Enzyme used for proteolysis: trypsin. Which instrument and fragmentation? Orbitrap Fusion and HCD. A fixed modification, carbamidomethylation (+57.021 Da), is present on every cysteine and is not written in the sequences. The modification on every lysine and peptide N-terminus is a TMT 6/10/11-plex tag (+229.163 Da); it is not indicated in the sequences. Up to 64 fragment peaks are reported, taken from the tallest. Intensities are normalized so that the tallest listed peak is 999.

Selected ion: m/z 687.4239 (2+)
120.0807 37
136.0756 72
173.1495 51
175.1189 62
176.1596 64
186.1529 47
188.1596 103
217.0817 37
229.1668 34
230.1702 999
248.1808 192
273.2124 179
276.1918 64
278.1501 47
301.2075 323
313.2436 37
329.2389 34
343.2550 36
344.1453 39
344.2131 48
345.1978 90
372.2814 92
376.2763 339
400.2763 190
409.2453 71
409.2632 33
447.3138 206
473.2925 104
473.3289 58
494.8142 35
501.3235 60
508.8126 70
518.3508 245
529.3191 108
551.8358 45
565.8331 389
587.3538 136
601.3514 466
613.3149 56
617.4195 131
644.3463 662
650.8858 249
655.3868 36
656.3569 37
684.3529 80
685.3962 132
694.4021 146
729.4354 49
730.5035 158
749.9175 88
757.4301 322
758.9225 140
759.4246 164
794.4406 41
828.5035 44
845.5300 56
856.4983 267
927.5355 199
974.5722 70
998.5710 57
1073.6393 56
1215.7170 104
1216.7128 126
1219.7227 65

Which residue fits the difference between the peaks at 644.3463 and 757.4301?
The interval measures 113.0838 and matches leucine or isoleucine (L/I), residue mass 113.0841.

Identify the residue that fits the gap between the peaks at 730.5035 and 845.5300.
The separation is 115.0265, consistent with aspartate (D) at residue mass 115.0269.

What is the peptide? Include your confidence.
ALDDIQIK
Match confidence: good

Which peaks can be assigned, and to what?
- 230.1702: intact tag
- 273.2124: a1
- 301.2075: b1
- 344.1453: int(LDD)
- 376.2763: y1
- 501.3235: a3
- 529.3191: b3
- 617.4195: y3
- 644.3463: b4
- 729.4354: a5
- 730.5035: y4
- 757.4301: b5
- 828.5035: y5-NH3
- 845.5300: y5
- 998.5710: b7
- 1073.6393: y7

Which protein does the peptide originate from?
UDP-glucose glycoprotein glucosyltransferase 2 (ENSRNOG00000063112, A0A8I6AAP2), residues 245 to 252; number of other genes with the same peptide: 1.